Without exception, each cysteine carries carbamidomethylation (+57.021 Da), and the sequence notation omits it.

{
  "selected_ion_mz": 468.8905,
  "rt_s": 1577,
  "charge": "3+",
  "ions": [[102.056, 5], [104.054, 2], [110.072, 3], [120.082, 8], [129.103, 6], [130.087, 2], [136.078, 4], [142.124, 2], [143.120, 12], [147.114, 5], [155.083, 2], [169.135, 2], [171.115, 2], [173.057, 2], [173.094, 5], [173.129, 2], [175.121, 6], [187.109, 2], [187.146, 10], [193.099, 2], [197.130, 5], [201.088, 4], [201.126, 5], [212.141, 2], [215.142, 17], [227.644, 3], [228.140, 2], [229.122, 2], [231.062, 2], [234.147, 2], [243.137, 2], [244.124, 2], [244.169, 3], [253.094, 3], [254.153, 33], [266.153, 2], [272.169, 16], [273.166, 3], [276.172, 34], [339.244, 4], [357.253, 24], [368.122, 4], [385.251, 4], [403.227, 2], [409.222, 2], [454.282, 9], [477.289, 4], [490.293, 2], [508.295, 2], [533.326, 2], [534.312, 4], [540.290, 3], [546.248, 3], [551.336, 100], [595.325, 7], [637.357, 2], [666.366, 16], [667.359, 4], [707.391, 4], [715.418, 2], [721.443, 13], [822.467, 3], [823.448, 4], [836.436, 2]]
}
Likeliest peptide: AELSSDDFHLDR (0.45) or other (0.55)
Annotated peaks: y1 175.121, y3 403.227, y4 540.290, y9++ 546.248, b2 201.088, a2 173.094, E immonium 102.056, H immonium 110.072, F immonium 120.082

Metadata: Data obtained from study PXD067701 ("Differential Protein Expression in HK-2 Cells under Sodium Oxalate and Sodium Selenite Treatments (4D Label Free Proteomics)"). Species sampled: Homo sapiens. Sample details: strain: HK-2; material: cells. The protease here was trypsin. Fragmentation: HCD; instrument: Q Exactive.